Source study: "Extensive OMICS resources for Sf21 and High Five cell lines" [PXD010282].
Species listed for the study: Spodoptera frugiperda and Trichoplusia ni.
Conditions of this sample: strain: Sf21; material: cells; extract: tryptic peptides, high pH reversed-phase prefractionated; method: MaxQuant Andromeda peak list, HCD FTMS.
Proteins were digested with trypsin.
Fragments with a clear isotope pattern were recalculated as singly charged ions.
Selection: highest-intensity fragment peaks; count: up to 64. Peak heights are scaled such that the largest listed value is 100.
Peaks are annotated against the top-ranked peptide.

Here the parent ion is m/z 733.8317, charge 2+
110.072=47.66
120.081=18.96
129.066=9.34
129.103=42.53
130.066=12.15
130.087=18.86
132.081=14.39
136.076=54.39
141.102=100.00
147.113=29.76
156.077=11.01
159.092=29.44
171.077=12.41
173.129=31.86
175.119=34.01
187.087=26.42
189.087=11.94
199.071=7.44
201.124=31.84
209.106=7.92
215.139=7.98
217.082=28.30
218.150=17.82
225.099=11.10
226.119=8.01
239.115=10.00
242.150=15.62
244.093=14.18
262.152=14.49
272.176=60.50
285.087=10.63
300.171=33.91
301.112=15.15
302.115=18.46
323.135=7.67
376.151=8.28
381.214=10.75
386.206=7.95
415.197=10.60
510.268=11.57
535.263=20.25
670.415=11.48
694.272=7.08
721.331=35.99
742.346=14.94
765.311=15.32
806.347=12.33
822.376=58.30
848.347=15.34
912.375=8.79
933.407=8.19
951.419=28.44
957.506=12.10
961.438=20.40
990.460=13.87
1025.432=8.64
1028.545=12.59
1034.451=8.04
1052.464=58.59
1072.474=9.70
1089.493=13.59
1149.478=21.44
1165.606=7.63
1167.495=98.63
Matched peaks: {"159.09": "immonium W", "175.12": "y1", "262.15": "y2", "272.18": "a2", "300.17": "b2", "415.20": "b3", "535.26": "y4", "721.33": "y6", "822.38": "y7", "933.41": "y8-H2O", "951.42": "y8", "1034.45": "y9-H2O", "1052.46": "y9", "1149.48": "y10-H2O", "1167.50": "y10"}
Plausible peptides:
* LWDTETGEC(cam)ISR [confident]
Chemical formula: C61H95N17O23S; Calculated monoisotopic mass: 1465.6507 Da; Precursor mass error: -1.3 ppm; Share of listed intensity explained: 37%; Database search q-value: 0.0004; Precursor neutral mass: 1465.649 Da